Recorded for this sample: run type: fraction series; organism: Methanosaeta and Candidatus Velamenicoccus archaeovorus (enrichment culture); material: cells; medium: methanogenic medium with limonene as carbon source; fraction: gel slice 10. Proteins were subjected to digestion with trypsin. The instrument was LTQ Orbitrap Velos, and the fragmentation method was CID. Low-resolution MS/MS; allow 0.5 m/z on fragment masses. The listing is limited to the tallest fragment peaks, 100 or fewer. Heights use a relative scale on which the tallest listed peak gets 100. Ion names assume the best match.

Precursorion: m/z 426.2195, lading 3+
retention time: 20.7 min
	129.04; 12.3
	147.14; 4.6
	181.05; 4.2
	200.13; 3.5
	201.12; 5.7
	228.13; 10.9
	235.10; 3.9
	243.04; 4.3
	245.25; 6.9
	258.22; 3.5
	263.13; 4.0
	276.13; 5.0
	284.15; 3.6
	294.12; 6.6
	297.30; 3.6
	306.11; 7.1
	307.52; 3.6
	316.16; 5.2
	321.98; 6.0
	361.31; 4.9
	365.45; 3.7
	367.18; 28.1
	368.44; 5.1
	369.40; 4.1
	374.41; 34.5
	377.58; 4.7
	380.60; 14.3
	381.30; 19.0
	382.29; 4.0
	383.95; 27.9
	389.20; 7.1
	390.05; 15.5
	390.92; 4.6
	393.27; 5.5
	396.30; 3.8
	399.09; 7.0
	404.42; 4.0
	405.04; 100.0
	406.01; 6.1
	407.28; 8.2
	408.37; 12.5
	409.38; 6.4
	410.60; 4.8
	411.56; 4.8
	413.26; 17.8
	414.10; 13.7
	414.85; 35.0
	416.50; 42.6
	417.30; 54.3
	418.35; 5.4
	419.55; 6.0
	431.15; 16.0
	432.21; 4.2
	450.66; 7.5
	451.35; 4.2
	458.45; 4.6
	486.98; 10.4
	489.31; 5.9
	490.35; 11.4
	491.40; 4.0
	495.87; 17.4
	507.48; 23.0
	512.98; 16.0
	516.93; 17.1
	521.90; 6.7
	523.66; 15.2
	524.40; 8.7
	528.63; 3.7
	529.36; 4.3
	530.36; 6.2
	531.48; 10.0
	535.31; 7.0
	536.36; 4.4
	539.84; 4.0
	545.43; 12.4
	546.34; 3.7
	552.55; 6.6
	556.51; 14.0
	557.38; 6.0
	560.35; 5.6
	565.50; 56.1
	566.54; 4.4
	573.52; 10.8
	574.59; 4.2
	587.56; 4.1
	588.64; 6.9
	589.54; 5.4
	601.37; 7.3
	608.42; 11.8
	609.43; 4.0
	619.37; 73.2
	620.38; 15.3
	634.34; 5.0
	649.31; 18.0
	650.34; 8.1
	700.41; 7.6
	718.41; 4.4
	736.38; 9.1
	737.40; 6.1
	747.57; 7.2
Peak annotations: 619.37 = y5, 565.50 = y10(2+), 414.85 = y7-H2O(2+), 374.41 = y6(2+), 516.93 = y9(2+), 431.15 = b4, 620.38 = y5+i, 129.04 = y1-H2O, 490.35 = y4, 389.20 = y3, 530.36 = b5, 316.16 = b3, 276.13 = y2, 147.14 = y1, 432.21 = b4+i, 491.40 = y4+i
Suggested sequence: M[Oxidation]PADVKETLEK - 99%
Modified residues: oxidation on M1
Calculated monoisotopic mass: 1275.6381 Da
Mass error: -1.1 ppm
Intensity explained: 27%
Backbone bonds with an ion: 10 of 10
Observed mass: 1275.637 Da